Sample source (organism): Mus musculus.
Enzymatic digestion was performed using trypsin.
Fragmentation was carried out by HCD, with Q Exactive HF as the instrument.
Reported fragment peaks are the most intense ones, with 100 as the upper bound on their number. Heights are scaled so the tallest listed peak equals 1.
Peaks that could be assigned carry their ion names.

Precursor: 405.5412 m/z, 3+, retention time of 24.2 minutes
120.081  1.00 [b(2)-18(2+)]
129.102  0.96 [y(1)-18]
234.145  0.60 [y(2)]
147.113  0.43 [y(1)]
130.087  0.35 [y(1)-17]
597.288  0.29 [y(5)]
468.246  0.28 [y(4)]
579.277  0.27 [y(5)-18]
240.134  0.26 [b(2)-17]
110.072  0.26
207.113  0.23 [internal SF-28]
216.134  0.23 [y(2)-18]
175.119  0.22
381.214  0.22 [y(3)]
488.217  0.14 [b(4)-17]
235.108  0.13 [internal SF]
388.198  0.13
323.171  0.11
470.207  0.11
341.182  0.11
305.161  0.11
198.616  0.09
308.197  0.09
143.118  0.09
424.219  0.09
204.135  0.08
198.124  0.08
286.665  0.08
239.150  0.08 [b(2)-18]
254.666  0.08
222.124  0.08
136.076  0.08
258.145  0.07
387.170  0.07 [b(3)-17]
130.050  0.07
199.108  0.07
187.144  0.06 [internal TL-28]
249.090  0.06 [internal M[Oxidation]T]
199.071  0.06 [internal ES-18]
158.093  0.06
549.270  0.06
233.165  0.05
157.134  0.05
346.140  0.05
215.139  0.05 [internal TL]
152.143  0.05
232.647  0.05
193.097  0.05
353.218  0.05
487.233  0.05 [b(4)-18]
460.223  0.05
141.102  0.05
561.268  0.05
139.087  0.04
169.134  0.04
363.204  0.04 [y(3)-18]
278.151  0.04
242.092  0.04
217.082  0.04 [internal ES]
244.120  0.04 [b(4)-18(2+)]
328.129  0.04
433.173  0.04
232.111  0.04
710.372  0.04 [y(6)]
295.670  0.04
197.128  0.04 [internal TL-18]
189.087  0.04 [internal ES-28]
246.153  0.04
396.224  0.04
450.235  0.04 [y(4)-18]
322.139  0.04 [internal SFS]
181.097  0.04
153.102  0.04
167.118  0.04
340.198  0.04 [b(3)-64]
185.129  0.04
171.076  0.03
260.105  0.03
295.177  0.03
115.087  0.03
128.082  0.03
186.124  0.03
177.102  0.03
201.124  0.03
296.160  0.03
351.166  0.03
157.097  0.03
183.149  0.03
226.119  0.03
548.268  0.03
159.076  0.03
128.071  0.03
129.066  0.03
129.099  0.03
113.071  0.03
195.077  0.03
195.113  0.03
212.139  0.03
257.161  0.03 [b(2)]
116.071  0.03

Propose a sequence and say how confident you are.
QKM[Oxidation]TLESFSK, firm